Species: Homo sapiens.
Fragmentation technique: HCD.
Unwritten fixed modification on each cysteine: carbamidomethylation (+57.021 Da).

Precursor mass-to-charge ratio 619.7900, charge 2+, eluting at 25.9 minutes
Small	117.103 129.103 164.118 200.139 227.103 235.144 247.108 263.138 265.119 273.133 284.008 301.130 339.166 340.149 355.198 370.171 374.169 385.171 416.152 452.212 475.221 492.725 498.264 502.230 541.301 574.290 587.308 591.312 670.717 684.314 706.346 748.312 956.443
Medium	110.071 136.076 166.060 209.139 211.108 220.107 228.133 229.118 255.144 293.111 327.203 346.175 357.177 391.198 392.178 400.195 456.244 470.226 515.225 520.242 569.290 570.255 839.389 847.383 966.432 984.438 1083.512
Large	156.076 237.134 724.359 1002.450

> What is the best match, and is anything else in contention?
VHYDPEKDVH
Probability: 99%

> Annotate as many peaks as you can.
  237.134 b2
  156.076 y1
  724.359 y6
  1002.450 y8
  570.255 y9++
  110.071 Imm-H
  255.144 y2
  515.225 b4
  209.139 a2
  984.438 b8
  400.195 b3
  1083.512 b9
  569.290 internal PEKDV
  839.389 y7
  966.432 b8-H2O
  136.076 Imm-Y
  470.226 internal DPEK
  706.346 y6-H2O
  355.198 internal PEK
  416.152 internal HYD
  370.171 y3
  227.103 internal PE
  498.264 y4
  301.130 internal HY
  956.443 a8
  273.133 internal HY-CO
  492.725 b8++

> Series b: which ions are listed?
b2, b3, b4, b8 and b9.

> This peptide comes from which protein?
Protein N-lysine methyltransferase METTL21A (METTL21A, Q8WXB1), residues 196 to 205.